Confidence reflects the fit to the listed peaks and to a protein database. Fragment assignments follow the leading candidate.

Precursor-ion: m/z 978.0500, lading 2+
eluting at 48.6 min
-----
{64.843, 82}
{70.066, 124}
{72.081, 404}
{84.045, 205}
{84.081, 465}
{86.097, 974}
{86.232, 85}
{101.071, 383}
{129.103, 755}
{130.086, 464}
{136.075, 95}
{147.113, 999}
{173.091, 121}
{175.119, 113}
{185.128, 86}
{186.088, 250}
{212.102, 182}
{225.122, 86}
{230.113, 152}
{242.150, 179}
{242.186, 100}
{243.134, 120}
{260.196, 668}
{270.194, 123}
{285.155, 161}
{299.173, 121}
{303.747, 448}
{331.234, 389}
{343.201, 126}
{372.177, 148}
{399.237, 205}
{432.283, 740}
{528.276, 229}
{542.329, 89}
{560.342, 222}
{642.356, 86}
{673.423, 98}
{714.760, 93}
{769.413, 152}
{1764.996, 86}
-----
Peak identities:
72.081 immonium V
84.045 immonium E-18
84.081 immonium K-17
86.097 immonium L/I
101.071 immonium Q
129.103 y1-18
130.086 y1-17
147.113 y1
173.091 int. TA
185.128 int. AL
186.088 int. GQ
212.102 int. QT-18
225.122 int. IE-18
230.113 int. QT
242.150 int. LQ
242.186 y2-18
243.134 int. IE
260.196 y2
270.194 b2
285.155 int. QVG
299.173 int. GQL
331.234 y3
372.177 int. IEE
399.237 b3
432.283 y4
528.276 b4
542.329 y5-18
560.342 y5
673.423 y6
769.413 b6
Top hit: RIEELQTQVGQLQTALK 99%
Formula: C84H147N25O28 | Calculated mass: 1954.0847 Da | Mass error: +0.4 ppm | Explained intensity: 87% | Observed mass: 1954.085 Da | Stretches of unproven order: R1-I2, L5-Q6, T7-Q11

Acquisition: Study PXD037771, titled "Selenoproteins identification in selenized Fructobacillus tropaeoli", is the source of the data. The biological material was derived from Fructobacillus tropaeoli. Protein digestion was performed with trypsin. Acquired on Q Exactive HF with HCD.